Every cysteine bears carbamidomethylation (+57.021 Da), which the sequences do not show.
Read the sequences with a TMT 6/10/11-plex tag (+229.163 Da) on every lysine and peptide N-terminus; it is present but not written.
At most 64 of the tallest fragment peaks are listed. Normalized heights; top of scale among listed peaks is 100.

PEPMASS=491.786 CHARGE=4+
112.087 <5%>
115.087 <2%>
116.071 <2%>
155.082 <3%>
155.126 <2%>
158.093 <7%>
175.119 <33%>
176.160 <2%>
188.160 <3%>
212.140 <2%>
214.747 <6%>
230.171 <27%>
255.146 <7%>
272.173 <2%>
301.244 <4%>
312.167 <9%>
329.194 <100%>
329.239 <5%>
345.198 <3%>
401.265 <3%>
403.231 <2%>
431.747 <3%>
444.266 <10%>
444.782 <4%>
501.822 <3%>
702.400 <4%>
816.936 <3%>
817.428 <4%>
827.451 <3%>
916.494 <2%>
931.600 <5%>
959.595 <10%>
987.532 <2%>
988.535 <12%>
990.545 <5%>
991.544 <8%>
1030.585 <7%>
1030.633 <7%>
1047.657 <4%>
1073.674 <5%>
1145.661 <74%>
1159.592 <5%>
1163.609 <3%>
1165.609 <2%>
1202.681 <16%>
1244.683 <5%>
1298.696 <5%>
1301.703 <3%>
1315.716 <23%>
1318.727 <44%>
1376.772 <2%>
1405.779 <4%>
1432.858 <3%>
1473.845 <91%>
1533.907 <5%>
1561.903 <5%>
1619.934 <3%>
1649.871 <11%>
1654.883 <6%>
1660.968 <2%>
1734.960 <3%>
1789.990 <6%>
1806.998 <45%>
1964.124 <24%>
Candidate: DCKVNKEVER, 90%
Mods: only the fixed ones
Theoretical neutral mass: 1963.1129 Da
Bond coverage: 6 of 9
Protein's organism: Homo sapiens
Observed mass: 1963.115 Da
Residues the ladder does not order: C2-K3, V4-K6
Marked peaks:
R-NH3 immonium: 112.09
y1-NH3: 158.09
y1: 175.12
tag ion: 230.17
b1: 345.20
y3: 403.23
b3²⁺: 431.75
b6: 1432.86
a7: 1533.91
b7: 1561.90
y9: 1619.93
b8: 1660.97
prec: 1964.12

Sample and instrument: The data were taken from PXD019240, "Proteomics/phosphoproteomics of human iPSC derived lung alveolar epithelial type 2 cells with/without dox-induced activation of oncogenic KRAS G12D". The material is from Homo sapiens. Proteolytic enzyme: trypsin. MS used: Q Exactive HF-X. Charge deconvolution was applied to those fragments whose charge was readable.